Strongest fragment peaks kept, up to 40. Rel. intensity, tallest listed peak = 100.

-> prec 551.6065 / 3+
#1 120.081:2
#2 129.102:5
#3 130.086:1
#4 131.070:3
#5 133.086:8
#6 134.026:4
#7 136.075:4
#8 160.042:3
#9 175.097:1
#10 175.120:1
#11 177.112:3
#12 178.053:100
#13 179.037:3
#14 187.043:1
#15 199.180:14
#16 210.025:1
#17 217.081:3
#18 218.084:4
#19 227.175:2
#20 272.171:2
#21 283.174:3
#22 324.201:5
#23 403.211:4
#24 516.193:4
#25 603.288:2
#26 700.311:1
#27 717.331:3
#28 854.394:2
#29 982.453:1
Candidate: LLSELDQHNAEMPR
Confidence: very high
Modified residues: none | Chemical formula: C69H113N21O24S | Monoisotopic mass: 1651.7988 Da | Precursor error: -0.7 ppm | Explained intensity: 17% | Order not shown by the fragments: S3-D6, A10-E11
Assignments:
#1 120.081:2 n/a
#2 129.102:5 n/a
#3 130.086:1 n/a
#4 131.070:3 n/a
#5 133.086:8 n/a
#6 134.026:4 n/a
#7 136.075:4 n/a
#8 160.042:3 n/a
#9 175.097:1 n/a
#10 175.120:1 y1
#11 177.112:3 n/a
#12 178.053:100 n/a
#13 179.037:3 n/a
#14 187.043:1 n/a
#15 199.180:14 a2
#16 210.025:1 n/a
#17 217.081:3 n/a
#18 218.084:4 n/a
#19 227.175:2 b2
#20 272.171:2 y2
#21 283.174:3 n/a
#22 324.201:5 n/a
#23 403.211:4 y3
#24 516.193:4 n/a
#25 603.288:2 y5
#26 700.311:1 y6-NH3
#27 717.331:3 y6
#28 854.394:2 y7
#29 982.453:1 y8

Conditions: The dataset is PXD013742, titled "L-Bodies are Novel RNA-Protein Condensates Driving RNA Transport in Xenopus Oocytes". Organism: Xenopus laevis. Conditions of this sample: material: oocyte lysate, cross-linked, size-exclusion void-volume fractions; time: stage II oocyte. Protease used: trypsin. The spectra were recorded on Q Exactive.